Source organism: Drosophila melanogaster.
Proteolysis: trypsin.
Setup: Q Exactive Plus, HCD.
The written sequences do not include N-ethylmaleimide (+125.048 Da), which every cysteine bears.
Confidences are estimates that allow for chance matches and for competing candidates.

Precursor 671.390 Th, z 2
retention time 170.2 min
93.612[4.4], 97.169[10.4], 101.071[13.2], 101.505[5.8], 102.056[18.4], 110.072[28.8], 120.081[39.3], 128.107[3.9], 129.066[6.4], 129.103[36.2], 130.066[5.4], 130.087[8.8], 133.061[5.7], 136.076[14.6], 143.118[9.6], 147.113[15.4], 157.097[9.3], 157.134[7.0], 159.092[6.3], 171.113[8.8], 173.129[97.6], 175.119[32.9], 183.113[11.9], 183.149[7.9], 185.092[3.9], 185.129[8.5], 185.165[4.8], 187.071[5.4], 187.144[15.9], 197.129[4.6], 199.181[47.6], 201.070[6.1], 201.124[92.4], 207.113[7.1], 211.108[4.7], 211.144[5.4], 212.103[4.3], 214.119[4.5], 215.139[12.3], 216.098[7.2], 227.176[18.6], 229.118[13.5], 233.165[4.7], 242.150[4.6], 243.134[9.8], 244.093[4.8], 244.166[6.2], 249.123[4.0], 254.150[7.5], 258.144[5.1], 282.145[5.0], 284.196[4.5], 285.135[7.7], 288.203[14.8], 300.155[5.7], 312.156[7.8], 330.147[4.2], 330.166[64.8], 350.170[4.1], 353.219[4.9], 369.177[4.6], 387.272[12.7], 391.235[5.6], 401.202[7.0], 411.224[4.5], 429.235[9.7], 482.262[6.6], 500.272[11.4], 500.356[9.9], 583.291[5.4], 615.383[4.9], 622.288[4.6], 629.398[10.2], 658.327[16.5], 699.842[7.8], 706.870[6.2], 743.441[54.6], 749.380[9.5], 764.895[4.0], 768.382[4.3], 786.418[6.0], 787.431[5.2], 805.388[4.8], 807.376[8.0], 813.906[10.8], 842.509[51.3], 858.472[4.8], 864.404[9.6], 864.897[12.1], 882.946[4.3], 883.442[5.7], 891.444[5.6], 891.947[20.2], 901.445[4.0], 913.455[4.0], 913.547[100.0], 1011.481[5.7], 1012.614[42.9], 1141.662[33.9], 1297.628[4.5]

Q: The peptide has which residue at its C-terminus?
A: Arginine (R)

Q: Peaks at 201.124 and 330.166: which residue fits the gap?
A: Measured gap 129.042 versus residue mass 129.043: a match to glutamate (E).

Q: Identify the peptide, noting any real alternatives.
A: SLEVAVNEIVLR
Match confidence: 99%

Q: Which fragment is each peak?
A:
- 175.119: y1+
- 288.203: y2+
- 387.272: y3+
- 500.356: y4+
- 629.398: y5+
- 743.441: y6+
- 842.509: y7+
- 913.547: y8+
- 1012.614: y9+
- 1141.662: y10+
- 201.124: b2+
- 330.166: b3+
- 429.235: b4+
- 500.272: b5+
- 183.113: b2-H2O+
- 312.156: b3-H2O+
- 411.224: b4-H2O+
- 482.262: b5-H2O+
- 173.129: a2+
- 143.118: internal VA-CO
- 171.113: internal VA
- 211.108: internal EV-H2O
- 214.119: internal VN
- 215.139: internal LE-CO
- 216.098: internal NE-CO
- 229.118: internal EV
- 243.134: internal LE
- 244.093: internal NE
- 282.145: internal EVA-H2O
- 300.155: internal EVA
- 102.056: imm. E